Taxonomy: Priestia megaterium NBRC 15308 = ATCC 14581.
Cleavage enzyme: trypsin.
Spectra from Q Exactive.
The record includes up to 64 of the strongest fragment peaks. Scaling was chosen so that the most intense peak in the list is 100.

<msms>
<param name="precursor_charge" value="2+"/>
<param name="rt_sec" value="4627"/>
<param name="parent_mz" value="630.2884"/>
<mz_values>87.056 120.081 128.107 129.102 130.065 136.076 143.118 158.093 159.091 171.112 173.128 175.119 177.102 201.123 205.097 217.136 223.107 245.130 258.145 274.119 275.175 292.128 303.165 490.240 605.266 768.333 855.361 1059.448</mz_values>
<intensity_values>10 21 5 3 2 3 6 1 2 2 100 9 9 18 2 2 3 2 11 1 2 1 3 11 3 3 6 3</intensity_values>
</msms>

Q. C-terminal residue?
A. Arginine (R).

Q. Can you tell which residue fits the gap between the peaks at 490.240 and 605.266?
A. Peak-to-peak difference 115.026; matches aspartate (D), residue mass 115.027.

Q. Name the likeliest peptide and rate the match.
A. SLGFSYDWER 99%

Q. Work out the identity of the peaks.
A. 175.119 [y1] | 490.240 [y3] | 605.266 [y4] | 768.333 [y5] | 855.361 [y6] | 1059.448 [y8] | 201.123 [b2] | 258.145 [b3] | 158.093 [y1-NH3] | 173.128 [a2] | 143.118 [int. LG-CO] | 171.112 [int. LG] | 177.102 [int. GF-CO] | 205.097 [int. GF] | 274.119 [int. GFS-H2O] | 292.128 [int. GFS] | 120.081 [immonium F] | 136.076 [immonium Y] | 159.091 [immonium W]

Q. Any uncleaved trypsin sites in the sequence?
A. Missed sites: 0.